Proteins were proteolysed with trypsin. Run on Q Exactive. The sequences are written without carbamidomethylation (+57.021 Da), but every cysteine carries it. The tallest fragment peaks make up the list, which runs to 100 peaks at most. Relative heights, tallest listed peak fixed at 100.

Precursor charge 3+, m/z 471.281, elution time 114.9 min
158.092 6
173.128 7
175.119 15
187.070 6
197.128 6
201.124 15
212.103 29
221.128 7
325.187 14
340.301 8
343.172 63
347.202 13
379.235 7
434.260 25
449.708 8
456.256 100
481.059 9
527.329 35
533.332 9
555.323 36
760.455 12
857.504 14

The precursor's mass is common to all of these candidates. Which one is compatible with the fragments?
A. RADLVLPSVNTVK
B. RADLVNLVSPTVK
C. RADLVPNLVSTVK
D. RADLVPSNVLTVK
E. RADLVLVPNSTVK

Answer C: RADLVPNLVSTVK.

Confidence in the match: very strong
Marked peaks: y4 at 434.260, y5 at 533.332, y7 at 760.455, y8 at 857.504, b3 at 343.172, b4 at 456.256, b5 at 555.323, a5 at 527.329, int. TV-CO at 173.128, int. AD at 187.070, int. VP at 197.128, int. TV at 201.124, int. PN at 212.103, int. PNL at 325.187